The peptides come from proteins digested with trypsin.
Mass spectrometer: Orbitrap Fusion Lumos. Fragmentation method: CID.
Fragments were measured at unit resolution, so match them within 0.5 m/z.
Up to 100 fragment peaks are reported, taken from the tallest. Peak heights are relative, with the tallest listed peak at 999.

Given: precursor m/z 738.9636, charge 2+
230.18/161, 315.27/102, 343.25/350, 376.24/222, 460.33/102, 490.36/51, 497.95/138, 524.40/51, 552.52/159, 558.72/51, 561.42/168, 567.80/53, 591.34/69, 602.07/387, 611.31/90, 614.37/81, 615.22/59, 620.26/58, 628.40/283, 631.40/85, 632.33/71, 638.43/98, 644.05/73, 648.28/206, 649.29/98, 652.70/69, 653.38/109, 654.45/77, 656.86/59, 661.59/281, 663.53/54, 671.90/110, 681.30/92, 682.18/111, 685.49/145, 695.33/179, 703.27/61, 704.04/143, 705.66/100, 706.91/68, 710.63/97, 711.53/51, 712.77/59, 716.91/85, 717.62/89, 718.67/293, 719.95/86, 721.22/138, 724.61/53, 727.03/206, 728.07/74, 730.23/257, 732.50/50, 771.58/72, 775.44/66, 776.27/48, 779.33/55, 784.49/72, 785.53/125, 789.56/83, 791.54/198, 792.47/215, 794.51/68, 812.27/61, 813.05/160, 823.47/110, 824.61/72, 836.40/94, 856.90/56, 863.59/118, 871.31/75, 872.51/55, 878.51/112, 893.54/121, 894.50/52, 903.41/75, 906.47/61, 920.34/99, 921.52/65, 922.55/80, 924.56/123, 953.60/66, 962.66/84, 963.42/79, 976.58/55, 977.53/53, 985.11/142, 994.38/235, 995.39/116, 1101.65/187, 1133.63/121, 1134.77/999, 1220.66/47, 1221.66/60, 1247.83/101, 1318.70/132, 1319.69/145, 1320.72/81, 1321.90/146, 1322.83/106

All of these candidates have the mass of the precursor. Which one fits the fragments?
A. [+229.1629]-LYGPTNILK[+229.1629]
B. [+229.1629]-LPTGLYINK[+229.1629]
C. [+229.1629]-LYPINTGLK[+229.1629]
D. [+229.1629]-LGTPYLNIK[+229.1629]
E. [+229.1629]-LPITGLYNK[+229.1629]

Which one? E, [+229.1629]-LPITGLYNK[+229.1629].

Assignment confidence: 99%
Marked peaks: a1+ (315.27), b1+ (343.25), y1+ (376.24), y2+ (490.36), y8++ (567.80), y3+ (653.38), precursor-H2O++ (730.23), y5+ (823.47), y6-H2O+ (906.47), y6+ (924.56), b8+ (1101.65), y8+ (1134.77)